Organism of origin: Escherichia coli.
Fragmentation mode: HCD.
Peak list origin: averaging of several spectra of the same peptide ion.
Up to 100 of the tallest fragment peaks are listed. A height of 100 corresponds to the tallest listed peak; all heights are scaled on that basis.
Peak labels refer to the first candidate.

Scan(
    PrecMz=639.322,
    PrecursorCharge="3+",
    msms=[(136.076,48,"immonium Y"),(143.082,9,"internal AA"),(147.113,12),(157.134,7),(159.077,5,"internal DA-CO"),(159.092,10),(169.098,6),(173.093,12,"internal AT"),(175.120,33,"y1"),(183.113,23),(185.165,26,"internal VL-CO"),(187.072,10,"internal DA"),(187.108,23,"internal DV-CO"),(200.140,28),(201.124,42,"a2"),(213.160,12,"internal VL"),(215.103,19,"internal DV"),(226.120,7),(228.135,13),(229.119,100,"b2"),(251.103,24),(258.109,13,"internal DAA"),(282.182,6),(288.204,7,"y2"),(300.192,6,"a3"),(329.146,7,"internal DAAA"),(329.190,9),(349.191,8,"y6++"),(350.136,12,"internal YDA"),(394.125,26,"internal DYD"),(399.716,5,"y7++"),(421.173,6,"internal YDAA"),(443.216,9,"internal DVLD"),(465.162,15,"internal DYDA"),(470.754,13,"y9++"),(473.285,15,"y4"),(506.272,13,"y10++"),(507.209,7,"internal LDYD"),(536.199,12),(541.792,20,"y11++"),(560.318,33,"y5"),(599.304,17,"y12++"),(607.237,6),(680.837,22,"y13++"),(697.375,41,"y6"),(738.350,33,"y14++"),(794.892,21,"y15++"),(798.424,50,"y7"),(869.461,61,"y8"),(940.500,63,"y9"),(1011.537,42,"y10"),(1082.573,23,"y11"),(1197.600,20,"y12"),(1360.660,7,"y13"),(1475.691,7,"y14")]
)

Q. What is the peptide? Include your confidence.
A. IDVLDYDAAAATHSGQIR
ID confidence: firm, 99%

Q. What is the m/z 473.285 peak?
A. The peak at m/z 473.285 comes from y4, that is, the last 4 residues (GQIR), charge 1+.

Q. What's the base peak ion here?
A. The peak at m/z 229.119 is the ion b2, which here means the first 2 residues (ID), charge 1+.